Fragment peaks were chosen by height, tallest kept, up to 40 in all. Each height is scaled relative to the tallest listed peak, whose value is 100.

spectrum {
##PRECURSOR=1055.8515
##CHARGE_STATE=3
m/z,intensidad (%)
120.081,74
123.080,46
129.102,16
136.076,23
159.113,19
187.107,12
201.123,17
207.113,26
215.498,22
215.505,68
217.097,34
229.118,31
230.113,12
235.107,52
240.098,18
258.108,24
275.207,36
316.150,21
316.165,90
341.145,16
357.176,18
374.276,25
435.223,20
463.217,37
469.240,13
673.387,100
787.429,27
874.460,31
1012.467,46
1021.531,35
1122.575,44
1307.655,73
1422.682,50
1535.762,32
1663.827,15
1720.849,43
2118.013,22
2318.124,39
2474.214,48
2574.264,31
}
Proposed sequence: FSVEQTGVTVSFYGGALDGQTFSNPSDVKK - 99%
PTMs: none; Formula: C141H213N35O48; Bonds covered: 17 of 29; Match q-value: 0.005; From protein: Photosystem II CP47 reaction center protein (psbB, P05429); Measured neutral mass: 3164.533 Da
Explained peaks:
120.081  imm(F)
129.102  y1-18
136.076  imm(Y)
159.113  int SV-28
187.107  int SV
201.123  int VT
207.113  a2
217.097  b2-18
229.118  int VE
230.113  int QT
235.107  b2
240.098  int EQ-18
258.108  int EQ
275.207  y2
316.150  int SVE
316.165  b3-18
357.176  int VEQ
374.276  y3
435.223  a4
463.217  b4
673.387  y6
787.429  y7
874.460  y8
1021.531  y9
1122.575  y10
1307.655  y12
1422.682  y13
1535.762  y14
1663.827  y16
1720.849  y17
2118.013  y20
2318.124  y22
2474.214  y24

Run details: The sample originates from Synechocystis sp. PCC 6803. Experimental condition: strain: PCC 6803 wild type; material: cells; genotype: wild type carrying rhamnose-inducible FLAG-tagged protein plasmid; medium: CD medium, high-density cultivation; time: 24 h after rhamnose induction; extract: anti-FLAG co-immunoprecipitation eluate. Protease for the digest: trypsin. The mass spectrometer was Q Exactive HF. Peaks come from MaxQuant's processed lists, in which most multiply charged fragments are given as 1+.